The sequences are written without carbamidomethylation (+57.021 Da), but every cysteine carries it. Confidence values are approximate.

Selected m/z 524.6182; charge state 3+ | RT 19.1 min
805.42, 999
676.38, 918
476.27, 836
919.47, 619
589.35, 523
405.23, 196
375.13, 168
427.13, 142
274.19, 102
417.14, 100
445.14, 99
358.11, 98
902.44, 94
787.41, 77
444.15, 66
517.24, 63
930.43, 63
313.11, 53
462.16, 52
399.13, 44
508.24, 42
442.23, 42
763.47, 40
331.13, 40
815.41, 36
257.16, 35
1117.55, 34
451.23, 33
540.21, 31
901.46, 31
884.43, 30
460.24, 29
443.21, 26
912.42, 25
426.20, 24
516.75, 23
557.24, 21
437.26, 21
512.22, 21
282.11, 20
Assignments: 1117.55 is y10
Peptide candidates:
#1 VLNKPQLMGCNLGK	60%
Precursor neutral mass: 1570.833 Da

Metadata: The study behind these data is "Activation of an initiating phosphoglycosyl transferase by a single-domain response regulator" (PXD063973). Material from Myxococcus xanthus DK 1622 was analysed. Sample conditions: strain: DK1622 background; material: cells. Peptides were generated by digestion with trypsin. The instrument was Orbitrap Exploris 480, and the fragmentation method was HCD.